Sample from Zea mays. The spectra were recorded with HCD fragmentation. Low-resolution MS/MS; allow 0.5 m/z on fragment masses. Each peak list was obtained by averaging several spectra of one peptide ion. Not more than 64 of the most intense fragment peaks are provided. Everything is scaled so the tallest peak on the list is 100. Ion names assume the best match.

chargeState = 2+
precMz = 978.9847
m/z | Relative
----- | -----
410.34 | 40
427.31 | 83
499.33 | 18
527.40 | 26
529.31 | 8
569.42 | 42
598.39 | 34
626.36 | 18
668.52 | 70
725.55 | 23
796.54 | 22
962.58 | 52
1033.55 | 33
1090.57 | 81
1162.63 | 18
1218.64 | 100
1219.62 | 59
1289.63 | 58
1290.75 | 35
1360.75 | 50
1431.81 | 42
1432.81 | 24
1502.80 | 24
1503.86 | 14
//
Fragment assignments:
m/z 962.58: y(10)
m/z 1033.55: y(11)
m/z 1090.57: y(12)
m/z 1218.64: y(14)
m/z 1289.63: y(15)
m/z 1360.75: y(16)
m/z 1431.81: y(17)
m/z 1502.80: y(18)
m/z 668.52: b(9)
m/z 796.54: b(11)
m/z 427.31: a(6)
m/z 569.42: a(8)
m/z 1219.62: y(14) isotope
m/z 1290.75: y(15) isotope
m/z 1432.81: y(17) isotope
m/z 1503.86: y(18) isotope
Putative IDs:
  AAVAAAAAAAGAGAAEGEGAVDSK, 0.90
Mods: none
Molecular formula: C80H133N25O32
Monoisotopic mass: 1955.9548 Da
Matched intensity: 81%
Bond coverage: 9 of 23